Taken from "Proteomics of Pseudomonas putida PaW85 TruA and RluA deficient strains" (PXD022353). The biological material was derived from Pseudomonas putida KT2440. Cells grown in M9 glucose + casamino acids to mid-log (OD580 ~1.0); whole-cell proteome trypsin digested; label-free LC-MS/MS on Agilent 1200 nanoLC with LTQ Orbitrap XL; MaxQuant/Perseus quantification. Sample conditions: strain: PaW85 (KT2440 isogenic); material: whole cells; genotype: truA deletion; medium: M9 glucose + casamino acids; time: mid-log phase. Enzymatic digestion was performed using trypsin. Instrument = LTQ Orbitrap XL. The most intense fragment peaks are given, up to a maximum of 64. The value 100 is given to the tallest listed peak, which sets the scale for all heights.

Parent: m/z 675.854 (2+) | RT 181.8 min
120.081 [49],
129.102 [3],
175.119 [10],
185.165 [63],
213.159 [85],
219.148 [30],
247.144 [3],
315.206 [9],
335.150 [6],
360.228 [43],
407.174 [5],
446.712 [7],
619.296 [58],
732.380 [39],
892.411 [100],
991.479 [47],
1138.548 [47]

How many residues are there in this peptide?
Number of residues: 11.

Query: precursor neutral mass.
From (m/z − 1.00728) × 2 we get 1349.693 Da.

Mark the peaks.
m/z 175.119: y1 +R
m/z 335.150: y2 +C[+57.0215]
m/z 619.296: y5 +GNI
m/z 732.380: y6 +L
m/z 892.411: y7 +C[+57.0215]
m/z 446.712: y7^2
m/z 991.479: y8 +V
m/z 1138.548: y9 +F
m/z 213.159: b2 +VL
m/z 360.228: b3 +F
m/z 185.165: a2
m/z 219.148: int. FV-CO
m/z 247.144: int. FV
m/z 407.174: int. FVC[+57.0215]
m/z 120.081: immonium F

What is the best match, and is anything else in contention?
VLFVC[+57.0215]LGNIC[+57.0215]R - secure, 99%

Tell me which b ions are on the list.
b2 and b3.

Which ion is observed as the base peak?
For m/z 892.411, the assignment is y7: the last 7 residues (CLGNICR), charge 1+.